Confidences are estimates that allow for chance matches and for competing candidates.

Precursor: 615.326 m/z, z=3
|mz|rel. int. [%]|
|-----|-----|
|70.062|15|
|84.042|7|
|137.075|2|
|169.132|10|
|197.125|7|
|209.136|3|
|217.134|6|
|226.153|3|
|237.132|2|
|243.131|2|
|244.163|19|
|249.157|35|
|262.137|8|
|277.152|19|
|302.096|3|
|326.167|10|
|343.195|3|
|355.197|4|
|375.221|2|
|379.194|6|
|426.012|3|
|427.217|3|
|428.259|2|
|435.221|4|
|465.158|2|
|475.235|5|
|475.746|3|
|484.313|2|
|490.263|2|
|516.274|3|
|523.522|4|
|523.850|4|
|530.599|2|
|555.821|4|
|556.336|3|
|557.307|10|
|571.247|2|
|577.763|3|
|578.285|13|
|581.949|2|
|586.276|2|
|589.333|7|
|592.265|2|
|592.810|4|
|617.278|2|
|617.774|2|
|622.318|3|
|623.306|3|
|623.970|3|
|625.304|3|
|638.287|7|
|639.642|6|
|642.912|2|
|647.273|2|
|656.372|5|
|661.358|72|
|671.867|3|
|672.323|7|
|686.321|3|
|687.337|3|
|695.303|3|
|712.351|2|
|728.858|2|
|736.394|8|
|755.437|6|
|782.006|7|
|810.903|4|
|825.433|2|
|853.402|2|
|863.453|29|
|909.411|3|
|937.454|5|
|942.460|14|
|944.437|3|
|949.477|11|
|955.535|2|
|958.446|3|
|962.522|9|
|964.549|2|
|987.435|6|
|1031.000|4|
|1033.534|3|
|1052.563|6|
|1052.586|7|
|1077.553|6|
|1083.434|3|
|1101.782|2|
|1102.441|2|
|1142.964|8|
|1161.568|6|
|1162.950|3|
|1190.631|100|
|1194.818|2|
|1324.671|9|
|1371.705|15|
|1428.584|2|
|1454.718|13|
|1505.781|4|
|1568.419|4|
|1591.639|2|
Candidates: {"YIPVEEEKLQEIEPK": 0.90}
Modifications: none; Molecular formula: C84H134N18O28; Calculated monoisotopic mass: 1842.9615 Da; Backbone bonds with an ion: 4 of 14; Species: Cuniculiplasma divulgatum; Order not shown by the fragments: Y1-I2, P3-V4, E7-E13, P14-K15
Identified fragments: 226.153 (y2-H2O); 244.163 (y2); 249.157 (a2); 277.152 (b2); 355.197 (y3-H2O); 557.307 (y9^2); 1371.705 (y11); 1454.718 (b12-NH3)

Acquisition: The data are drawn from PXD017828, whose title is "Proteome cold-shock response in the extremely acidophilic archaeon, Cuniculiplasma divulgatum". Source organism: Cuniculiplasma divulgatum. Sample details: strain: S5 (JCM 30642T); material: cells; medium: modified DSMZ medium 88. The protein sample was treated with trypsin for digestion.